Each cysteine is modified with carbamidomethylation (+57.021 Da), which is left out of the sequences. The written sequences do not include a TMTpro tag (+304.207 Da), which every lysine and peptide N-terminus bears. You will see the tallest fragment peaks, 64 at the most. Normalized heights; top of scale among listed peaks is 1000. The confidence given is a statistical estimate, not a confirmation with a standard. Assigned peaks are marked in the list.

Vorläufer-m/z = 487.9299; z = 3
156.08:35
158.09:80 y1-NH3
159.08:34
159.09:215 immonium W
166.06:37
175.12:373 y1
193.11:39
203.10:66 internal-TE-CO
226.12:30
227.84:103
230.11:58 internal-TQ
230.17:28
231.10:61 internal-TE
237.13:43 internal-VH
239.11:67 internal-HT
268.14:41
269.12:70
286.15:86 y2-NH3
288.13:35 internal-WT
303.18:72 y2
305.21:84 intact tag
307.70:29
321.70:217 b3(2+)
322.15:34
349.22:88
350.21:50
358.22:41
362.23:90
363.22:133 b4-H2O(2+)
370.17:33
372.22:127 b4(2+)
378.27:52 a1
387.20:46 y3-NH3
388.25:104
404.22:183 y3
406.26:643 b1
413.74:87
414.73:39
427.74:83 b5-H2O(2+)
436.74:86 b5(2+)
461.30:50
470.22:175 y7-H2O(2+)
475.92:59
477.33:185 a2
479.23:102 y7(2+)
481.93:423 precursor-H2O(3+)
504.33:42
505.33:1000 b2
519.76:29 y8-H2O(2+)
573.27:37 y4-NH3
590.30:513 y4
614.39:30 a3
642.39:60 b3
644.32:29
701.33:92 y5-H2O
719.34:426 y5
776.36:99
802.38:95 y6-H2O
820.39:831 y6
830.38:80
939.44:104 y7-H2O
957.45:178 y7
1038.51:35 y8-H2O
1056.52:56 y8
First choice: TVHTEWTQR
Confidence in the match: almost certain, 99%
Modified residues: only the fixed ones
Mass error: -1.2 ppm
Stretches of unproven order: none

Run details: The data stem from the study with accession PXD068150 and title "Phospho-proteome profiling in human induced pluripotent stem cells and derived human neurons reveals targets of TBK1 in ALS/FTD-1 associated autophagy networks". The analysed material came from Homo sapiens. Digestion of the proteins employed trypsin. Tandem mass spectra were obtained by HCD.